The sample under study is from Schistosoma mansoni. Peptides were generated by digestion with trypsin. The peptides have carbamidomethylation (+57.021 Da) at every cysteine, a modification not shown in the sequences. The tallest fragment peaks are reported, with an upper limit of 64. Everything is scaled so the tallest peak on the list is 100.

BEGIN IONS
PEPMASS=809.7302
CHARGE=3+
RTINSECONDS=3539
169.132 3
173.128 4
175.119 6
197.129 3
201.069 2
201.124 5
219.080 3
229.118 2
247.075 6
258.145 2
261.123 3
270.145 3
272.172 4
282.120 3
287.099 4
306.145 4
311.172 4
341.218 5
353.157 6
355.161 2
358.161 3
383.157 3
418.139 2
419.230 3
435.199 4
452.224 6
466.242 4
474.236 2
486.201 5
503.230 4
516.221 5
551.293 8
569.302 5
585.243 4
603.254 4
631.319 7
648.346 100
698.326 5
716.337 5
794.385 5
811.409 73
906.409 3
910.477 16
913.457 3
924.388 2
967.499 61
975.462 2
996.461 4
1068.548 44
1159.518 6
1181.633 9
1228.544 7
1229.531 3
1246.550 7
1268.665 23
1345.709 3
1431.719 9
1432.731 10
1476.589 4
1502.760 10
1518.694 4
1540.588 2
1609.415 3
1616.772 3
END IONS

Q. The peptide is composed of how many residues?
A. The peptide has 22 residues.

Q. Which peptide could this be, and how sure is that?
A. MDNGLIGSHAYSLTGVYPVNYR
Confidence: 0.99

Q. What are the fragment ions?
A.
int(PV-CO)	169.132
int(SL-CO)	173.128
y1	175.119
int(PV)	197.129
int(SL)	201.124
a2	219.080
b2	247.075
int(IGS)	258.145
int(YP)	261.123
int(GSH)	282.120
int(DNG)	287.099
int(PVN)	311.172
int(GLIG)	341.218
int(GSHA)	353.157
b4	418.139
y3-NH3	435.199
y3	452.224
int(YPVN)	474.236
y4	551.293
y5-NH3	631.319
y5	648.346
y6-NH3	794.385
y6	811.409
y7	910.477
y8	967.499
b10	996.461
y9	1068.548
b11	1159.518
y10	1181.633
b12-H2O	1228.544
b12-NH3	1229.531
b12	1246.550
y11	1268.665
y12	1431.719
y12 M+1	1432.731
y13	1502.760
b16	1616.772

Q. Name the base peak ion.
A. At m/z 648.346 the ion is y5, which denotes the last 5 residues (PVNYR), charge 1+.

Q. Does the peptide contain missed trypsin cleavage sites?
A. None.

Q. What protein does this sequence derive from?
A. Calpain (P27730), residues 305 to 326; the same sequence is also encoded elsewhere (other genes: 1).